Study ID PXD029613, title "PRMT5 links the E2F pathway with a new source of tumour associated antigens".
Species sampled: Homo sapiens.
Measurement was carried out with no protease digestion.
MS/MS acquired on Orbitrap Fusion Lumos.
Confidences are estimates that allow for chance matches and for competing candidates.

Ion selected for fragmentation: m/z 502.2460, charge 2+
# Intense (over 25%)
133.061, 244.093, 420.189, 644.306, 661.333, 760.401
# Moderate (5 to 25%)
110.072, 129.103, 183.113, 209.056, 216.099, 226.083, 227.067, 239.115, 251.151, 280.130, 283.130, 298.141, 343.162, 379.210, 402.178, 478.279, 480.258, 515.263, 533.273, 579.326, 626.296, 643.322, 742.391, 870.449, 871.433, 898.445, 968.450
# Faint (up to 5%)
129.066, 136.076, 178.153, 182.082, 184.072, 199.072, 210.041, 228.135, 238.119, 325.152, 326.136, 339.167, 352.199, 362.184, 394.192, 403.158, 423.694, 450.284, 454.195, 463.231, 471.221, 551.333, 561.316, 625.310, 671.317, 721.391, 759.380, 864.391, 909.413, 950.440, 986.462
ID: DQVQIHTY
Confidence: secure
Calculated monoisotopic mass: 1002.4771 Da
Mass error: +0.4 ppm
Share of listed intensity explained: 75%
Bond coverage: 6 of 7
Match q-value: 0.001
Taxon: Homo sapiens
Precursor neutral mass: 1002.477 Da
Peaks accounted for:
110.07: Imm-H
136.08: Imm-Y
182.08: y1
216.10: a2
226.08: b2-18
227.07: b2-17
228.14: internal-QV
239.12: internal-HT
244.09: b2
251.15: internal-IH
283.13: y2
325.15: b3-18
326.14: b3-17
343.16: b3
352.20: internal-IHT
379.21: internal-QIH
402.18: y3-18
420.19: y3
454.20: b4-17
471.22: b4
478.28: internal-VQIH
480.26: internal-QIHT
515.26: y4-18
533.27: y4
643.32: y5-18
644.31: y5-17
661.33: y5
742.39: y6-18
760.40: y6
870.45: y7-18
871.43: y7-17